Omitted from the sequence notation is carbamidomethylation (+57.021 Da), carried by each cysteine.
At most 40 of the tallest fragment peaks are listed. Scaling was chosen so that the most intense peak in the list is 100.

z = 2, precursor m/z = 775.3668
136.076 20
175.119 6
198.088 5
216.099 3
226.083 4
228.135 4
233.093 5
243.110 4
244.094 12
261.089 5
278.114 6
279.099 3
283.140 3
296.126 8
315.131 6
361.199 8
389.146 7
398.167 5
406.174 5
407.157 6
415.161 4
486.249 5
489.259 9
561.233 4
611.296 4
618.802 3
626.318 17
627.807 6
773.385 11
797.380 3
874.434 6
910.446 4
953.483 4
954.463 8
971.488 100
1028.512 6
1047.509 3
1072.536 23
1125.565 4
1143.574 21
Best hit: YNQ[+0.9840]ATPTFHQWR
Match confidence: 0.85
Runners-up: YN[+0.9840]QATPTFHQWR - 0.10
Elemental formula: C71H96N20O20 | Precursor mass error: +5.2 ppm | Share of listed intensity explained: 82% | Backbone bonds with an ion: 10 of 11 | Organism: Homo sapiens | Measured neutral mass: 1548.719 Da
Identified fragments, assuming the first: y1 at 175.119, y2 at 361.199, y3 at 489.259, y4 at 626.318, y5 at 773.385, y6 at 874.434, y7 at 971.488, y7++ at 486.249, y8 at 1072.536, y9 at 1143.574, b2 at 278.114, b3 at 407.157, y7-H2O at 953.483, y7-NH3 at 954.463, y9-H2O at 1125.565, y10-H2O++ at 627.807, b2-NH3 at 261.089, b3-H2O at 389.146, b5-H2O at 561.233, internal NQ[+0.9840]-CO at 216.099, internal NQ[+0.9840] at 244.094, internal NQ[+0.9840]A at 315.131, internal PTFHQ at 611.296, internal PTFHQW at 797.380, Y immonium at 136.076

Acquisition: Sample species: Homo sapiens. The digesting enzyme was trypsin. Fragmented by HCD.